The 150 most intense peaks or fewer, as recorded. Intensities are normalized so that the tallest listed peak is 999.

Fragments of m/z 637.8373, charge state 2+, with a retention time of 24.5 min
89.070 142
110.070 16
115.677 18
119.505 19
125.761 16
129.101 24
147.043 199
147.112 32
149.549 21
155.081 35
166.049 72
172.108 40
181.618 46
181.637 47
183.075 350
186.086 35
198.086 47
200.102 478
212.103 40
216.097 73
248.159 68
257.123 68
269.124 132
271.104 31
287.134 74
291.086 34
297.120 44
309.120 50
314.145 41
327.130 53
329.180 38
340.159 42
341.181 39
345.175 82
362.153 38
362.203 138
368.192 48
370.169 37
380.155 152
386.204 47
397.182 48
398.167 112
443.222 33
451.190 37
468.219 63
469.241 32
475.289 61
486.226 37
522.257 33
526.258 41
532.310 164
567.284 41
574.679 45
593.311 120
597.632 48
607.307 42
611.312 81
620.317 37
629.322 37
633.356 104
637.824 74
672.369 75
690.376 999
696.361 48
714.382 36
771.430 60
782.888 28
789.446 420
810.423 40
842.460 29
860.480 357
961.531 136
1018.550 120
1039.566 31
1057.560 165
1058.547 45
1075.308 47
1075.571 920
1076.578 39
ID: AQGGTAVGTGLNTK
Match probability: 99%
Alternatives: none close
Modifications: none
Formula: C52H91N17O20
Monoisotopic mass: 1273.6626 Da
Share of listed intensity explained: 74%
Bond coverage: 12 of 13
Precursor neutral mass: 1273.660 Da
Specificity: one end was not made by the enzyme
Residues the ladder does not order: A1-Q2
Peak identities: {"129.10": "y1-H2O", "147.11": "y1", "172.11": "a2", "183.08": "b2-NH3", "186.09": "int QG", "198.09": "int NT-H2O", "200.10": "b2", "216.10": "int NT", "248.16": "y2", "257.12": "b3", "287.13": "int GGTA", "297.12": "b4-NH3", "314.15": "b4", "329.18": "int LNT", "345.18": "y3-NH3", "362.20": "y3", "386.20": "int TGLN", "397.18": "b5-H2O", "398.17": "b5-NH3", "468.22": "b6-H2O", "475.29": "y4", "486.23": "b6", "532.31": "y5", "567.28": "b7-H2O", "593.31": "y13-H2O++", "629.32": "parent-NH3++", "633.36": "y6", "672.37": "y7-H2O", "690.38": "y7", "771.43": "y8-H2O", "789.45": "y8", "860.48": "y9", "961.53": "y10", "1018.55": "y11", "1057.56": "y12-H2O", "1058.55": "y12-NH3", "1075.57": "y12", "1076.58": "y12 isotope"}

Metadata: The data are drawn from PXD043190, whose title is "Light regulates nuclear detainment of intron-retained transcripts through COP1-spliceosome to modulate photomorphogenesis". Sample origin: Arabidopsis thaliana. Sample details: genotype: DCS1 overexpression (YFP tag); treatment: immunoprecipitation bait DCS1 (YFP tag). The digestion used trypsin. Spectra from Orbitrap Fusion, fragmentation method HCD.